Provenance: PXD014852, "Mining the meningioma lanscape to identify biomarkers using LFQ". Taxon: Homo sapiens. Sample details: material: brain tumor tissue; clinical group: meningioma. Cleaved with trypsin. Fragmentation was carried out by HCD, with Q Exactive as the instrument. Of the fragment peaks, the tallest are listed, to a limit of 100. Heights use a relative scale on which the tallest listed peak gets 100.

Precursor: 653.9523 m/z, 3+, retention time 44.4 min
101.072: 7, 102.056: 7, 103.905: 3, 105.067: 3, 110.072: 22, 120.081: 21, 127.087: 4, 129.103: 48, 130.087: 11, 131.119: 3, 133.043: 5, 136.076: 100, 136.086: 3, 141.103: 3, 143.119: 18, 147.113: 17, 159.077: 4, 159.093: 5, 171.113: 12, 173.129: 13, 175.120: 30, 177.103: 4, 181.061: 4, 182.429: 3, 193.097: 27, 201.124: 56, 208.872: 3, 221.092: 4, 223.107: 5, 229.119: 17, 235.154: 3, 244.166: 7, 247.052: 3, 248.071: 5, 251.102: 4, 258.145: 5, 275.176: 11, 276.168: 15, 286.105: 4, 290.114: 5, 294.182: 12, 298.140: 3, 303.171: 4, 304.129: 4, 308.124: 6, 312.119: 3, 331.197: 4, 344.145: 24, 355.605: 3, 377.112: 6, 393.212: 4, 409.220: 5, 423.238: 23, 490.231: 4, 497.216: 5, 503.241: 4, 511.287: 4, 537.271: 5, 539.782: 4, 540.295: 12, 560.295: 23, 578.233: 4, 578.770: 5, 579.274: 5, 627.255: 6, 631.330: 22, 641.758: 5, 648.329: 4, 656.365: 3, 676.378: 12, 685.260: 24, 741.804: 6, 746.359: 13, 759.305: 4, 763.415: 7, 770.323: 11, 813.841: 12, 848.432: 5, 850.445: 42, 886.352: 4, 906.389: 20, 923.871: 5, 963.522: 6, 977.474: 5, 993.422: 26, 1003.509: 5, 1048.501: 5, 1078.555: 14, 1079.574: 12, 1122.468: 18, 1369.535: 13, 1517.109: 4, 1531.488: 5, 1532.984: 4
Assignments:
102.056  immonium E
110.072  immonium H
120.081  immonium F
133.043  immonium C(cam)
136.076  immonium Y
143.119  a2
171.113  b2
173.129  internal LS-28
175.120  y1
193.097  internal GY-28
201.124  internal LS
221.092  internal GY
223.107  internal YS-28
248.071  internal SC[+57.0215]
251.102  internal YS
258.145  internal SGL
276.168  y2
290.114  internal GYS-18
308.124  internal GYS
377.112  internal SC[+57.0215]E
423.238  y3
497.216  y8^2
560.295  y4
631.330  y5
641.758  y10^2
685.260  y11^2
741.804  y12^2
746.359  y6
770.323  y13^2
813.841  y14^2
886.352  y15-18^2
906.389  y7
923.871  y16^2
993.422  y8
1122.468  y9
1369.535  y11
Proposed peptide: IGYSGLSC[+57.0215]ESC[+57.0215]DAHFTR
Posterior probability: 99%
Elemental formula: C81H122N24O29S2 | Theoretical neutral mass: 1958.8251 Da | Backbone bonds with an ion: 16 of 16 | Organism: Homo sapiens | Neutral mass: 1958.835 Da | Cleavage: one end was not made by the enzyme